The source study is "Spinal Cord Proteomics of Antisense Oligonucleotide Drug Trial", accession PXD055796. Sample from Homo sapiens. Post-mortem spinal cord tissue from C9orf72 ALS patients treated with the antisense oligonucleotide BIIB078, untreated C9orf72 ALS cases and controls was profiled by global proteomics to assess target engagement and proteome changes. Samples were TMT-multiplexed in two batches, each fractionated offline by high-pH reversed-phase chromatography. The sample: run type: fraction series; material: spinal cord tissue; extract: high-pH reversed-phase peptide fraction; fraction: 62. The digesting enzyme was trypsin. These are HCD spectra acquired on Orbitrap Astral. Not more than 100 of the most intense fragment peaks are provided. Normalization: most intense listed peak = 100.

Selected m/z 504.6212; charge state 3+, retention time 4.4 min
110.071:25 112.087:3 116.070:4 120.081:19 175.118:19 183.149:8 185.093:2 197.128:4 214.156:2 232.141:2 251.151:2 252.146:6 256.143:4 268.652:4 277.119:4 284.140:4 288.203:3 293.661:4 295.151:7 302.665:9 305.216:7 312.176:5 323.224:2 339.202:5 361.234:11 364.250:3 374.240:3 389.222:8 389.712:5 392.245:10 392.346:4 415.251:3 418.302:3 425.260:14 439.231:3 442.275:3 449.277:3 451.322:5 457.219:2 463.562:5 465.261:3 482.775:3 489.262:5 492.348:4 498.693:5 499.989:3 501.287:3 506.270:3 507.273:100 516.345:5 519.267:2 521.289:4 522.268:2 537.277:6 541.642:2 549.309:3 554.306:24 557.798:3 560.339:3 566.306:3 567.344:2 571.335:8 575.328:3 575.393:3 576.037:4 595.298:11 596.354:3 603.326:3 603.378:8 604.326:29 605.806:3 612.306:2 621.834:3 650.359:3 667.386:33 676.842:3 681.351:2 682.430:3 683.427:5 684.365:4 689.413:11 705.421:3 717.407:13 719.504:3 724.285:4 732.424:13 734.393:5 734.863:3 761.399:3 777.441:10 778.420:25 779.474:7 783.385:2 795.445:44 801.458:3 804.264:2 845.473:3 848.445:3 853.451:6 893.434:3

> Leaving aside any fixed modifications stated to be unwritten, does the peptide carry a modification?
Yes, report a TMTpro tag on the N-terminus.

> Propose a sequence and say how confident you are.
{"[TMTpro]-SDPIQLEIHR": "99%"}

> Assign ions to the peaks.
110.071 = imm(H); 112.087 = imm(R-NH3); 175.118 = y1+; 251.151 = int IH; 268.652 = y4-H2O++; 295.151 = y2-NH3+; 305.216 = cleaved tag; 312.176 = y2+; 339.202 = int PIQ; 364.250 = a1+; 389.222 = y6-H2O++; 389.712 = y6-NH3++; 392.245 = b1+; 425.260 = y3+; 489.262 = b2-H2O+; 507.273 = b2+; 537.277 = y4-NH3+; 554.306 = y4+; 604.326 = b3+; 650.359 = y5-NH3+; 667.386 = y5+; 689.413 = a4+; 717.407 = b4+; 777.441 = y6-H2O+; 778.420 = y6-NH3+; 795.445 = y6+; 845.473 = b5+

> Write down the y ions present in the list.
y1, y2, y3, y4, y5 and y6.

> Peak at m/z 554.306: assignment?
Identity of m/z 554.306: y4+ - the last 4 residues (EIHR), charge 1+.

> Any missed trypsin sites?
No missed sites.